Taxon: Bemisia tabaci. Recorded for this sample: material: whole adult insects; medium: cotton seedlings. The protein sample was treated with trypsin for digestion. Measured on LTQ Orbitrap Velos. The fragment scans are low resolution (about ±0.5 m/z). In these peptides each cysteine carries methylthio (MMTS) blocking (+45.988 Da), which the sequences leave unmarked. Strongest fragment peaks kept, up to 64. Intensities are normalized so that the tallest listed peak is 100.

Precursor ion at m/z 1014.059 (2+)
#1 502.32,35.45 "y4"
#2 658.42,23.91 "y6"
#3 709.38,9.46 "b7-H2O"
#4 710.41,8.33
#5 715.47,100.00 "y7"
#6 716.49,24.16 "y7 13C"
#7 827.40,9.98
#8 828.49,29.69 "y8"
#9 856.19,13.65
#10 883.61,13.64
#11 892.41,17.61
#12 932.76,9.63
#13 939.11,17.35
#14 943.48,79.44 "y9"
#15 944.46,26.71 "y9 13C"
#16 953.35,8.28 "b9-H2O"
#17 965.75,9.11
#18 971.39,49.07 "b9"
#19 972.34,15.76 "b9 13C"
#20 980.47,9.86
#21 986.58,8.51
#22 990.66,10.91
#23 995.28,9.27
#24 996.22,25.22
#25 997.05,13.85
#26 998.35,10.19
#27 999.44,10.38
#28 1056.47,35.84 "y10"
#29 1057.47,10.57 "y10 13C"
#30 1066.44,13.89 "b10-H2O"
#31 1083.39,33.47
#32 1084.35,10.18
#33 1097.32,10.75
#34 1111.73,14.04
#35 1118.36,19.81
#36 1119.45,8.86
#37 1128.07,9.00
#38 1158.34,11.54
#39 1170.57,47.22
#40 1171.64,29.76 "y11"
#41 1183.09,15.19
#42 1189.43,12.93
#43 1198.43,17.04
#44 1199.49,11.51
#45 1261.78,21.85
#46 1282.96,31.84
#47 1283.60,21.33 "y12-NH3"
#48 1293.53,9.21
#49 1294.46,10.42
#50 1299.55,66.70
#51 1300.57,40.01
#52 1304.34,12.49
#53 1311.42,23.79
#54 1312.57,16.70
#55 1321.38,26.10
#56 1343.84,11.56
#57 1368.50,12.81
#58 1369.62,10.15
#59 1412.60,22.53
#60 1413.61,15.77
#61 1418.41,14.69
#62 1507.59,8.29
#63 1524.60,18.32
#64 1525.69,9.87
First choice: VTVENAIEN[+0.9840]IDIGGVTLLR
Confidence: 90%
Other contenders: VTVENAIENIDIGGVTLLR at M+1 (5%)
Either deamidation, or the instrument picked a heavier isotope.
Elemental formula: C88H151N23O31
Matched intensity: 39%
Backbone bonds with an ion: 7 of 18
From protein: Bifunctional purine biosynthesis protein ATIC (BEMITA_LOCUS14135, A0A9P0APQ9)
Protein positions: 116-134
Species: Bemisia tabaci
Observed mass: 2026.103 Da
Order not fixed by the main ion series: V1-E8, G14-V15, T16-R19